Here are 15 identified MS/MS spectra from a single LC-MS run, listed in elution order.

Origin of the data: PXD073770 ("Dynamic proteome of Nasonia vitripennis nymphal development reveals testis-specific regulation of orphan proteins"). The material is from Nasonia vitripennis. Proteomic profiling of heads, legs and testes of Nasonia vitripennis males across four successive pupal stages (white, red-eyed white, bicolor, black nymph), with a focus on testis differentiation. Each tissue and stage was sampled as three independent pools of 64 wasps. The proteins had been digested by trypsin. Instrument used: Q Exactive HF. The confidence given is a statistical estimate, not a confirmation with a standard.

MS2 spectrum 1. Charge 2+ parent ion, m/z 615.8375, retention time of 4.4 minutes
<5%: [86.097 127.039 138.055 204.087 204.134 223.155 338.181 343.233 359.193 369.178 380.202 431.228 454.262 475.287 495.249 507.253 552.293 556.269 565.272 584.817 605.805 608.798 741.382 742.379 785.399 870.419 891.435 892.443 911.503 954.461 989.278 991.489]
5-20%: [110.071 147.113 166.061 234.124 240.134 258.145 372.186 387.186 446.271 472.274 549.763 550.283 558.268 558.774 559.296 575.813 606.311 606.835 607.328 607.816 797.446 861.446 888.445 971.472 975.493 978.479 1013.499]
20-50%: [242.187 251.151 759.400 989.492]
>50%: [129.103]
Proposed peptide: IKTEPTDNKGK (99%)
Marked peaks:
y1-H2O 129.103
y9 989.492
y7 759.400
b2 242.187
y10^2+ 559.296
p-H2O^2+ 606.835
y8 888.445
p-NH3^2+ 607.328
y4 446.271
y9-H2O 971.472
y1 147.113
y10-H2O^2+ 550.283
b4 472.274
y2 204.134
int PTDNK 556.269
imm. L/I 86.097
b3 343.233
b4-H2O 454.262
y7^2+ 380.202
y8-H2O 870.419
b7 785.399
y7-NH3 742.379
y7-H2O 741.382
int KTE 359.193
y9^2+ 495.249
b5-NH3 552.293

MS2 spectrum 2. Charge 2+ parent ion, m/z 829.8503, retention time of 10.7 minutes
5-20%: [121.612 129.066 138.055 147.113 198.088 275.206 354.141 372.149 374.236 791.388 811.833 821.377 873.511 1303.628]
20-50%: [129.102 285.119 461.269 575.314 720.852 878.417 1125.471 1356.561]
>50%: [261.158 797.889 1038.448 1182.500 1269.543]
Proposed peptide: AGSSSSGSC(cam)SSENSINK (99%)
Marked peaks:
y11 1182.500
y12 1269.543
y2 261.158
y9 1038.448
y8 878.417
y13 1356.561
y1-H2O 129.102
y10 1125.471
b4-H2O 285.119
y5 575.314
y4 461.269
y7 791.388
y1 147.113
b2 129.066
y3 374.236
b3-H2O 198.088
b5-H2O 372.149

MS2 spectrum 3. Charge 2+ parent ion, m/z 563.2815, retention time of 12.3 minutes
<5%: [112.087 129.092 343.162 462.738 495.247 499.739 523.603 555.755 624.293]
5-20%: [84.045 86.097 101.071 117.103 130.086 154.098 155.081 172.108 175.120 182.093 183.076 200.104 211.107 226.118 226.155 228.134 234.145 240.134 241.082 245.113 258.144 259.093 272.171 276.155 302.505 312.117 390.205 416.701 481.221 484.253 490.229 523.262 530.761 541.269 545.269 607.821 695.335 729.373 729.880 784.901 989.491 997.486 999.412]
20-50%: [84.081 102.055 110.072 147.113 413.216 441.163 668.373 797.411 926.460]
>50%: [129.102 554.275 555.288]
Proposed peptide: QAEELAAHEK (99%)
Marked peaks:
p-H2O^2+ 554.275
y1-H2O 129.102
y5 555.288
imm. K-NH3 84.081
y1 147.113
y6 668.373
y8 926.460
y3 413.216
imm. H 110.072
imm. E 102.055
b4-NH3 441.163
y7 797.411
b3-NH3 312.117
y2-H2O 258.144
b2-NH3 183.076
y4 484.253
a2 172.108
int EE 259.093
b2 200.104
int EE-H2O 241.082
y2 276.155
imm. L/I 86.097
b7-H2O 695.335
b9^2+ 490.229
b2-H2O 182.093
y1-NH3 130.086
b8-H2O^2+ 416.701
imm. E-H2O 84.045
y9 997.486
b9-H2O^2+ 481.221
a1 101.071
y7-H2O^2+ 390.205
b6-H2O 624.293

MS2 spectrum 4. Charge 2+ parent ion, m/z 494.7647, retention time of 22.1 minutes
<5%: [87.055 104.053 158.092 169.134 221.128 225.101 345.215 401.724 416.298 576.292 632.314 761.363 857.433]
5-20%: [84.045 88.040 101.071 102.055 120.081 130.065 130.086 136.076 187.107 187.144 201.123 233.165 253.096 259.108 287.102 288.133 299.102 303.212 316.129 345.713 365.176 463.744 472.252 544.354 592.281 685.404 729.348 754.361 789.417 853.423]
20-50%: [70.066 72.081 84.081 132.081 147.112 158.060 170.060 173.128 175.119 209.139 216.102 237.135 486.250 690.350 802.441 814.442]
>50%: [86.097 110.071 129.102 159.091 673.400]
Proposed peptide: WEEQLKR (99%)
Marked peaks:
imm. L/I 86.097
imm. W 159.091
y5 673.400
y1 175.119
p-NH3^2+ 486.250
imm. K-NH3 84.081
y6 802.441
a2 288.133
b2 316.129
imm. E 102.055
y4 544.354
y2 303.212
imm. Q 101.071
imm. E-H2O 84.045
y1-NH3 158.092
y3 416.298
y6^2+ 401.724

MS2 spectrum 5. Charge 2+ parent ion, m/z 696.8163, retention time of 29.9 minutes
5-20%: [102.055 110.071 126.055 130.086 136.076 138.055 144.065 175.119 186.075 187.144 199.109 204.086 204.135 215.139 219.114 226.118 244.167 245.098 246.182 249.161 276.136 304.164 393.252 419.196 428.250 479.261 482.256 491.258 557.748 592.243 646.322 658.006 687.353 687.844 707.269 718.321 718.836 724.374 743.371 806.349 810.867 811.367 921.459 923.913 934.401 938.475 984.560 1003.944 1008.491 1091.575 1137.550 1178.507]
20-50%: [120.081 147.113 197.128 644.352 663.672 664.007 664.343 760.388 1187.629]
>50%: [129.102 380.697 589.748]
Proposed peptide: TIPM(ox)QVDGEAC(cam)R (99%)
Marked peaks:
y10^2+ 589.748
b2-H2O 197.128
b2 215.139
y1 175.119
a2 187.144
y10-CH4SO^2+ 557.748
y8 934.401
y6 707.269
imm. E 102.055
y10 1178.507
y7 806.349
y5 592.243

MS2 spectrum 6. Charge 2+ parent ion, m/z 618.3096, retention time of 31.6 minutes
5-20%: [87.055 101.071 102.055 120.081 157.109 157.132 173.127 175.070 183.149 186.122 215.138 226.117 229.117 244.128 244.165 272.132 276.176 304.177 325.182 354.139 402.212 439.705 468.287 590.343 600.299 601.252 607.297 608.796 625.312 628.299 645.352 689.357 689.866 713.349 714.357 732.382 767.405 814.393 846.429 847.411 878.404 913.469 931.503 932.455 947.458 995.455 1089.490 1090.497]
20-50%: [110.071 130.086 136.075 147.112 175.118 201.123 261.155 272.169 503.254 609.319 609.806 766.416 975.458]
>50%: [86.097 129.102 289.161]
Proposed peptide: RFPPFSNENK (99%)
Marked peaks:
y1-H2O 129.102
y1 147.112
p-NH3^2+ 609.806
b8 975.458
y1-NH3 130.086
y2 261.155
b2 304.177
imm. E 102.055
b7 846.429
b5 645.352
imm. F 120.081
b6 732.382
y8 932.455
y2-NH3 244.128
imm. N 87.055

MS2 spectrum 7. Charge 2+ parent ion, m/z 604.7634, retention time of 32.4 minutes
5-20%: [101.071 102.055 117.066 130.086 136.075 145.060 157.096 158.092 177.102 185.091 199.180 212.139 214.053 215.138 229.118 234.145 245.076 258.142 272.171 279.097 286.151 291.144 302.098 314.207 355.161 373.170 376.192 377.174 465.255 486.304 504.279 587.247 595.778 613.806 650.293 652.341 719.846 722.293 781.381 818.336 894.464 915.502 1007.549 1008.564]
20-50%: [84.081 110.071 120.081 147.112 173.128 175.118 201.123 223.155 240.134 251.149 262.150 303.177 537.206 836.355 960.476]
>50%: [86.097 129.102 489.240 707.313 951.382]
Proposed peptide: GSLDEGIC(cam)DSR (99%)
Marked peaks:
imm. L/I 86.097
y6 707.313
y8 951.382
y2 262.150
y4 537.206
y7 836.355
y1 175.118
b3-H2O 240.134
y5 650.293
b2 145.060
b4 373.170
y3 377.174
b3 258.142
y1-NH3 158.092
int DEG 302.098
imm. E 102.055
a2 117.066
b4-H2O 355.161

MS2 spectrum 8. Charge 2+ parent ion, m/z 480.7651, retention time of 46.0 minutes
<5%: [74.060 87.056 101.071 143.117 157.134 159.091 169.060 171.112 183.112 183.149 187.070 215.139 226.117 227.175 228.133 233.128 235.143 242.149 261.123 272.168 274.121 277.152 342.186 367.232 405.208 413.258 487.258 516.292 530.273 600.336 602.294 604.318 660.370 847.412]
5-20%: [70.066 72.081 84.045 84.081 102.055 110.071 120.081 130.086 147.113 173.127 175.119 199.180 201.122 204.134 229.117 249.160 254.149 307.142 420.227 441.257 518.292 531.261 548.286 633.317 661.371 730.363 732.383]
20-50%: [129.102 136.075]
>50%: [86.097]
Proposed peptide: EGIIQLC(cam)K (99%)
Marked peaks:
imm. L/I 86.097
y1-H2O 129.102
imm. K-NH3 84.081
y1 147.113
y5 661.371
y4 548.286
y2 307.142
y3 420.227
y4-NH3 531.261
a1 102.055
y1-NH3 130.086
imm. E-H2O 84.045
y4-H2O 530.273
b2 187.070
b2-H2O 169.060
imm. Q 101.071
Further peaks fit a co-eluting peptide: LDVDLTER (2+, m/z 480.75): y1 175.119, b2 229.117, y3 405.208, y4 518.292, y5 633.317, y6 732.383, y7 847.412

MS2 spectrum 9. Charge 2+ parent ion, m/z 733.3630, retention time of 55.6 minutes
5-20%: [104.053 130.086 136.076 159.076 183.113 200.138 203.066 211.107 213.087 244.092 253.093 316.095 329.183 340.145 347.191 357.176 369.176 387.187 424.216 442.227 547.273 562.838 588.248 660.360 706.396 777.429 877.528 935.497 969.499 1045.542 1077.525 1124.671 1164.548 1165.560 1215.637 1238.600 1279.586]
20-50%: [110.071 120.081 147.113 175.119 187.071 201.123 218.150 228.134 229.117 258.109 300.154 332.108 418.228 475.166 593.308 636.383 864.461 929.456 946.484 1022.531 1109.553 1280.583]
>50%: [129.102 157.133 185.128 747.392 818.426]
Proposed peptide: LNESSASAITSVMR (90%)
Marked peaks:
b2 228.134
y11 1109.553
y1 175.119
y8 864.461
y10 1022.531
y5 593.308
y9 935.497
y7 777.429
y12 1238.600
b3 357.176
y6 706.396
imm. M 104.053
a2 200.138
b2-NH3 211.107
a3 329.183
Further peaks fit a co-eluting peptide: ALDSMQASLEAEAK (2+, m/z 732.36): y1 147.113, b2 185.128, y2 218.150, b3 300.154, y3 347.191, b4 387.187, y4 418.228, y5 547.273, y6 660.360, y7 747.392, y8 818.426, y9 946.484, y10 1077.525, y12 1279.586

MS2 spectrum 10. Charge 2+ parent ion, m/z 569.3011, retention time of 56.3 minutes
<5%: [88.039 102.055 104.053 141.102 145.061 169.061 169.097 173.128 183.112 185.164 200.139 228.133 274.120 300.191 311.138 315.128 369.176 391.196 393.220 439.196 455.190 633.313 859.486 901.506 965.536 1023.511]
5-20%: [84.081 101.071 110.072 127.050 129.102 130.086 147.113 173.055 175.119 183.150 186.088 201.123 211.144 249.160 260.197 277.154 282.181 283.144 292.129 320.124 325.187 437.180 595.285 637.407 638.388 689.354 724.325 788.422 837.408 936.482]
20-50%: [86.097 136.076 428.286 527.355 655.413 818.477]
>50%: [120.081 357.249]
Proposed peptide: GDFYQVAPLK (99%)
Marked peaks:
imm. F 120.081
y3 357.249
imm. L/I 86.097
imm. Y 136.076
y4 428.286
y7 818.477
y6 655.413
y5 527.355
y1 147.113
y6-NH3 638.388
b3 320.124
int FY-CO 283.144
y1-H2O 129.102
int APL 282.181
a3 292.129
int PL 211.144
imm. K-NH3 84.081
int PL-CO 183.150
y1-NH3 130.086
imm. Q 101.071
y2 260.197
b2 173.055
a2 145.061
int AP 169.097
imm. D 88.039
y8 965.536
int QV-CO 200.139
int FY 311.138
int FYQ 439.196
int QV 228.133
int YQV 391.196
int AP-CO 141.102

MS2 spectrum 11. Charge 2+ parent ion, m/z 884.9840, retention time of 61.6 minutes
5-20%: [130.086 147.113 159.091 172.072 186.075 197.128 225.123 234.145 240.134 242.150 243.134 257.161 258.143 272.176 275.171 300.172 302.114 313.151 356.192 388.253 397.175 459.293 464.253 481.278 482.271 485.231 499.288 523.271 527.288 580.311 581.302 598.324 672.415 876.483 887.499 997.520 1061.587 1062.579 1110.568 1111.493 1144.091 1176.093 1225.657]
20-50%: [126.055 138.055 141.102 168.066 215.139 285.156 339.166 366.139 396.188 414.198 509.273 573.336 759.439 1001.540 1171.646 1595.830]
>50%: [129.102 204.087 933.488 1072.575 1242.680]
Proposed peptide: EINGIAVANQSVNALQK (99%)
Marked peaks:
y12 1242.680
y10 1072.575
y1-H2O 129.102
y11 1171.646
b4-H2O 396.188
b4 414.198
y9 1001.540
y5 573.336
int ING 285.156
b3-H2O 339.166
y7 759.439
b5-H2O 509.273
a2 215.139
a5 499.288
y1 147.113
y2-H2O 257.161
b6-H2O 580.311
int NG 172.072
y4 459.293
int LQ 242.150
int NGIA 356.192
y2-NH3 258.143
y2 275.171
b2 243.134
y12-NH3 1225.657
y1-NH3 130.086
b2-H2O 225.123
y8 887.499
b6 598.324
b4-NH3 397.175
b5 527.288
y3 388.253

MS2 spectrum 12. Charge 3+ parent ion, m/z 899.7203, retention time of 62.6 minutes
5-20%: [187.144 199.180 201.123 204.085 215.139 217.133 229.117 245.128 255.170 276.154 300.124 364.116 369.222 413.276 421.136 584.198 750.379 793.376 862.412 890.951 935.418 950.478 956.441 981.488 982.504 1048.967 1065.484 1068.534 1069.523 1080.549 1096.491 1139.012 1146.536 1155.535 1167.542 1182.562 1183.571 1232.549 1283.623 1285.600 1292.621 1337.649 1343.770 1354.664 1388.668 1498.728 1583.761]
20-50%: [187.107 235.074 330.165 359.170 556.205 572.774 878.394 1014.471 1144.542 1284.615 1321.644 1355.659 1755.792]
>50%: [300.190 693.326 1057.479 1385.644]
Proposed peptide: SM(ox)EGYPFNPC(cam)LTEAQYKEMEEK (99%)
Marked peaks:
y11 1385.644
y17^2+ 1057.479
y11^2+ 693.326
int PFN 359.170
y14 1755.792
y14^2+ 878.394
b2 235.074
a5 556.205
b4 421.136
y15^2+ 935.418
b5 584.198
y18^2+ 1139.012
y9 1155.535
b3 364.116
y17-NH3^2+ 1048.967
y6 793.376
y12 1498.728
y7 956.441
y2 276.154
y19^2+ 1167.542

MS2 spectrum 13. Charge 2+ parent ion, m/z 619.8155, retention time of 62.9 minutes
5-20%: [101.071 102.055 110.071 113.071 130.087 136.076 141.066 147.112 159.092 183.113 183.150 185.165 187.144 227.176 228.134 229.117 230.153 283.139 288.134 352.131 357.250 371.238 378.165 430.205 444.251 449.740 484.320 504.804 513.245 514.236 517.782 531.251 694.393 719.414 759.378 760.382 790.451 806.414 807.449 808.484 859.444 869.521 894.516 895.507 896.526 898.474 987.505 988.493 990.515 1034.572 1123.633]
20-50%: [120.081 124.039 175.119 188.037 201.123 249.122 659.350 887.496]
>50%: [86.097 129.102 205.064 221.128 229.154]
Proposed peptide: GM(ox)FPANFTKPL (99%)
Marked peaks:
imm. L/I 86.097
b2 205.064
y2 229.154
imm. F 120.081
y8 887.496
int PANFTK 659.350
y8^2+ 444.251
int PAN 283.139
int FPAN 430.205
int PANFT 531.251
y9 1034.572
b3 352.131
y3 357.250
y9^2+ 517.782
b3-CH4SO 288.134
y7 790.451
y6 719.414
b2-CH4SO 141.066

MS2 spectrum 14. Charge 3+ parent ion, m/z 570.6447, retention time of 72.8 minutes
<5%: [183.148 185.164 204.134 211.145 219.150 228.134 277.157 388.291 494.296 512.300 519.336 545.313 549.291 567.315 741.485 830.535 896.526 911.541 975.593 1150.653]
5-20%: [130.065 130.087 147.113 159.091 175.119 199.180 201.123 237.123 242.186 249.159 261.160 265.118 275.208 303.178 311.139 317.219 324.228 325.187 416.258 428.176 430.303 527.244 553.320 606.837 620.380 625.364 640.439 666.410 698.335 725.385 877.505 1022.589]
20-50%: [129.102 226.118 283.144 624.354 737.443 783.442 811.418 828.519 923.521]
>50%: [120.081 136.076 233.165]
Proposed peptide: FLSDPQVWALHIQR (99%)
Marked peaks:
imm. F 120.081
a2 233.165
y7 923.521
int PQ 226.118
y10^2+ 624.354
y6 737.443
y8 1022.589
y4 553.320
b2 261.160
y1 175.119
imm. W 159.091
int PQV 325.187
y5 666.410
int LS 201.123
int SDPQ 428.176
y12^2+ 725.385
y3 416.258
y2 303.178
y9 1150.653
int QV 228.134
y9-NH3^2+ 567.315

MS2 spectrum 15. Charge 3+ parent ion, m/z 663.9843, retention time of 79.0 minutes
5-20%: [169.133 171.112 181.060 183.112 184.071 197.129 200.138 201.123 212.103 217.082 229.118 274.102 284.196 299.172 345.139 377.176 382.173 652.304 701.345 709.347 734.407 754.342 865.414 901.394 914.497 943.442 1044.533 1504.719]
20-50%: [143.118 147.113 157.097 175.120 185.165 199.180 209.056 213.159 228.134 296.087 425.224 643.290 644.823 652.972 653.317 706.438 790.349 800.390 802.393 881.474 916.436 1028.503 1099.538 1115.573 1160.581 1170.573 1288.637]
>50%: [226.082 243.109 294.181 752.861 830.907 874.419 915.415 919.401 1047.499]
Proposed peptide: NQSGVSEGALKEFSMMFK (99%)
Marked peaks:
y13^2+ 752.861
y16^2+ 874.419
y2 294.181
b2 243.109
b2-NH3 226.082
y15^2+ 830.907
y7 919.401
y8 1047.499
y1 147.113
y11^2+ 644.823
y9 1160.581
y11 1288.637
y3 425.224
y14^2+ 802.393
y5 643.290
y12^2+ 709.347
y16-H2O^2+ 865.414
y7-H2O 901.394
b10 943.442
y13 1504.719
int SEGA 345.139
int SEG 274.102
int SE 217.082
Further peaks fit a co-eluting peptide: GVAALDFYLSDR (2+, m/z 663.84): b2 157.097, y1 175.120, b3 228.134, b4 299.172, y3 377.176, y6 800.390, y7 915.415, y8 1028.503, y9 1099.538, y10 1170.573